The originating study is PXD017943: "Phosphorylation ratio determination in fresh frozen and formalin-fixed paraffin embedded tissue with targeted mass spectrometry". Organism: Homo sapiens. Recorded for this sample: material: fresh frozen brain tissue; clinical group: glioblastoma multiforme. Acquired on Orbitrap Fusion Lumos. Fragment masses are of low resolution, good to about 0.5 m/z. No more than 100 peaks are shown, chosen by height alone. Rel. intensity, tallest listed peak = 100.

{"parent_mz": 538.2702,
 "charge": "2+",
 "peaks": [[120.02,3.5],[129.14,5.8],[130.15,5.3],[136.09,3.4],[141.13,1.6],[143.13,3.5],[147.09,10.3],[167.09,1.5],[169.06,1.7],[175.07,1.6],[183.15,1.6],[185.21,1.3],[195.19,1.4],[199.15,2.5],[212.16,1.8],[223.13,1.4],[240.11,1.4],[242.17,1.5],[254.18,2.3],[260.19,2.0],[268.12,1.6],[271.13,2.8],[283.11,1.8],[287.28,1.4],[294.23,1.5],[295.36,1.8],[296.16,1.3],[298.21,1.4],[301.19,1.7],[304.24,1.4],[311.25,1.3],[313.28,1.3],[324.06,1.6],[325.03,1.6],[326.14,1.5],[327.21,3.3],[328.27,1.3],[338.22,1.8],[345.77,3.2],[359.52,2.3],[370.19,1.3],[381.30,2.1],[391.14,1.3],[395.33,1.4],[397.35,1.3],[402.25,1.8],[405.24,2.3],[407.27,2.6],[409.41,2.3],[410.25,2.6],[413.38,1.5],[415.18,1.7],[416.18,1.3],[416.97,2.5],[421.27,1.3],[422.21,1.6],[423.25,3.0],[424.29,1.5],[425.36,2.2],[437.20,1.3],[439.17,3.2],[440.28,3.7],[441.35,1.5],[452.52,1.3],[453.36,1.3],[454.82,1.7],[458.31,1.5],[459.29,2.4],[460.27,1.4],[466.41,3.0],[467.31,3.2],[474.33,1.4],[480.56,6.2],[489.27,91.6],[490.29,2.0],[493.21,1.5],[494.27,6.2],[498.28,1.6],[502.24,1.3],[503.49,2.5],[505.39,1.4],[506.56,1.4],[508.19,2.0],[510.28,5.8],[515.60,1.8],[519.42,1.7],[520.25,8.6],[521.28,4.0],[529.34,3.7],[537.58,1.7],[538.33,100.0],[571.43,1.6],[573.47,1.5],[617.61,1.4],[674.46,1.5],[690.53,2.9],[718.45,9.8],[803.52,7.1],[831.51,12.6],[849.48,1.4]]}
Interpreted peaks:
  147.09 y1 +K
  260.19 y2 +L
  407.27 y3 +F
  405.24 b3 +FRT
  129.14 y1-H2O
  718.45 b6-H3PO4
  831.51 b7-H3PO4
  489.27 precursor-H3PO4++
Peptide matches:
1) FRTPS(+79.97)FLK - 75%
2) FRT(+79.97)PSFLK - 25%
These differ only in where the modification sits.
Neutral mass: 1074.526 Da